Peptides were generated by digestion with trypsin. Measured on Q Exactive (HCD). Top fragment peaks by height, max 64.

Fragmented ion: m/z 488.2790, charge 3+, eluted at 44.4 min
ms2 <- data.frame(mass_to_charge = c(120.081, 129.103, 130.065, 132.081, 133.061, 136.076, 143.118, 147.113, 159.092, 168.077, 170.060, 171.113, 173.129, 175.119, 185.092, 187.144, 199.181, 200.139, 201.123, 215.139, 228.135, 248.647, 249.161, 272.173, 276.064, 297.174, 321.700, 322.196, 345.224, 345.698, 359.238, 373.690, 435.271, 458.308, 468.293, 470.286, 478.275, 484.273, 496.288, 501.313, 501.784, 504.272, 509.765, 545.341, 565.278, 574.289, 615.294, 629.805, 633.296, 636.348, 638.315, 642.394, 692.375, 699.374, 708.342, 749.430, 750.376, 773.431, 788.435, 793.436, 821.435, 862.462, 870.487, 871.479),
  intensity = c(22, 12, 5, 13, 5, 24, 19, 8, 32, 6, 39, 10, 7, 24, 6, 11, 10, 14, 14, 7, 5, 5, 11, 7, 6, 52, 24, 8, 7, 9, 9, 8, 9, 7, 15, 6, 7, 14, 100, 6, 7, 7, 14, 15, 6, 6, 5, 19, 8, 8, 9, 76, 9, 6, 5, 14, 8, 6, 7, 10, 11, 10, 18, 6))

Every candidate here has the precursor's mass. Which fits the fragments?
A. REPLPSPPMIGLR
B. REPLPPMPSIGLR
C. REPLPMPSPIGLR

(B)

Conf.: confident, 99%
Assigned peaks: 175.119 [y1] | 345.224 [y3] | 458.308 [y4] | 545.341 [y5] | 642.394 [y6] | 321.700 [y6²⁺] | 773.431 [y7] | 870.487 [y8] | 484.273 [y9²⁺] | 496.288 [b4] | 248.647 [b4²⁺] | 297.174 [b5²⁺] | 345.698 [b6²⁺] | 821.435 [b7] | 478.275 [b4-H2O] | 636.348 [b12-NH3²⁺] | 468.293 [a4] | 793.436 [a7] | 143.118 [internal IG-CO] | 171.113 [internal IG] | 173.129 [internal SI-CO] | 185.092 [internal PS] | 201.123 [internal SI]